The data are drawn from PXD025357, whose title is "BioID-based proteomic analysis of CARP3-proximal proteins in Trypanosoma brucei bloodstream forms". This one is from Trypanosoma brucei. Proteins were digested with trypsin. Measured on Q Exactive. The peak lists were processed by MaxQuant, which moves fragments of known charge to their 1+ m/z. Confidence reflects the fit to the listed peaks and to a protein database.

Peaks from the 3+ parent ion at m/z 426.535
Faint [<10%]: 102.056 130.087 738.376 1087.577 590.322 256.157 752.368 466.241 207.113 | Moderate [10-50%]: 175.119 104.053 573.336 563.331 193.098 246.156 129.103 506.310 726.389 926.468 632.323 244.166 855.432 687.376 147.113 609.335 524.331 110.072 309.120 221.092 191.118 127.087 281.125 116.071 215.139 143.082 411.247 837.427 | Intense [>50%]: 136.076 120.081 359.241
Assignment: MGYAESDIHVR
Estimated probability: 0.99
Modified residues: none
Molecular formula: C54H84N16O18S
Monoisotopic mass: 1276.5870 Da
Explained intensity: 36%
Bond coverage: 6 of 10
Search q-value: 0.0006
Protein: Tb-292 membrane associated protein (Tb03.5L5.760, Q580S2)
Residues: 591-601
Assignments: {"imm. E": 102.056, "imm. M": 104.053, "imm. H": 110.072, "imm. Y": 136.076, "y1": 175.119, "y3": 411.247, "y4": 524.331, "y6": 726.389, "y7-H2O": 837.427, "y7": 855.432, "y8": 926.468}